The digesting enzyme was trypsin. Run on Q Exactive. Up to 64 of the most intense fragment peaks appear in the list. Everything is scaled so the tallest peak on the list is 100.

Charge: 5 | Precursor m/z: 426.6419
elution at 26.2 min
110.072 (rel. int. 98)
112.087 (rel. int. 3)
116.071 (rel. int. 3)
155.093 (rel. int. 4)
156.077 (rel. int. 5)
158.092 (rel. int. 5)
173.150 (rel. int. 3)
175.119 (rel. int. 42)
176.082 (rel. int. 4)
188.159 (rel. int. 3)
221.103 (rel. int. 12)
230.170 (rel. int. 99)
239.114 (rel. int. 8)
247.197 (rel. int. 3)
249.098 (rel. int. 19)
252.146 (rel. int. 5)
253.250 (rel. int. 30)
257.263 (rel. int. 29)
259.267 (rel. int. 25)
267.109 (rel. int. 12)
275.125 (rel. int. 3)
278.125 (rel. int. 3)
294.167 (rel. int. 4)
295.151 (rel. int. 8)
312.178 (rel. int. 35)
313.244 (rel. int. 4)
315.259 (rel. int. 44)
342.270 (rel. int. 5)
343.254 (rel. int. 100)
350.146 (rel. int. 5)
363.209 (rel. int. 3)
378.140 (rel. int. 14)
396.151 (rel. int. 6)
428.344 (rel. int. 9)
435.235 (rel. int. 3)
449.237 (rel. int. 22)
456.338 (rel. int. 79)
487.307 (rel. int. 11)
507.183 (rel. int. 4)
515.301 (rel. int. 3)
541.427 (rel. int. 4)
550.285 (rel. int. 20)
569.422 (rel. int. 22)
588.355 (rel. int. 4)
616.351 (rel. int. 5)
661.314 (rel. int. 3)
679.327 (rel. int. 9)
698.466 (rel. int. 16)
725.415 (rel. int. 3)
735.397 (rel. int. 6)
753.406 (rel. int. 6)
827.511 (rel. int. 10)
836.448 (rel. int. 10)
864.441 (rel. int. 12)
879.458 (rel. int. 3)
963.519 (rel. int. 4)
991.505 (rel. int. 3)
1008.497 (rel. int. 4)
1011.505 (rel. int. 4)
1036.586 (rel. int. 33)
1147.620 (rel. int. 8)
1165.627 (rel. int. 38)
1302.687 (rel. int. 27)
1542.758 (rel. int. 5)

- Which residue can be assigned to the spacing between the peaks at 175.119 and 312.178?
  Between the peaks lies a gap of 137.059, matching histidine (H), for which the residue mass is 137.059.

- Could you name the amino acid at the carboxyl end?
  R = arginine.

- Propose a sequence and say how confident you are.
  [TMT6plex]-ILLEEHEK[TMT6plex]ETHHR
Probability correct: 99%
Alternatives: none close

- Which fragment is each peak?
  immonium H	110.07
immonium R-NH3	112.09
y(1)-NH3	158.09
y(1)	175.12
internal-TH-H2O	221.10
intact tag	230.17
internal-TH	239.11
internal-EH-H2O	249.10
internal-EH	267.11
internal-HH	275.13
y(2)-H2O	294.17
y(2)-NH3	295.15
y(2)	312.18
a(1)	315.26
b(1)	343.25
internal-EEH-H2O	378.14
internal-EEH	396.15
a(2)	428.34
y(3)	449.24
b(2)	456.34
internal-EK[TMT6plex]	487.31
a(3)	541.43
y(4)	550.29
b(3)	569.42
internal-K[TMT6plex]ET	588.36
internal-EK[TMT6plex]E	616.35
y(5)-H2O	661.31
y(5)	679.33
b(4)	698.47
internal-K[TMT6plex]ETH	725.42
internal-EHEK[TMT6plex]	753.41
b(5)	827.51
y(6)	1036.59
y(7)-H2O	1147.62
y(7)	1165.63
y(8)	1302.69
y(10)-H2O	1542.76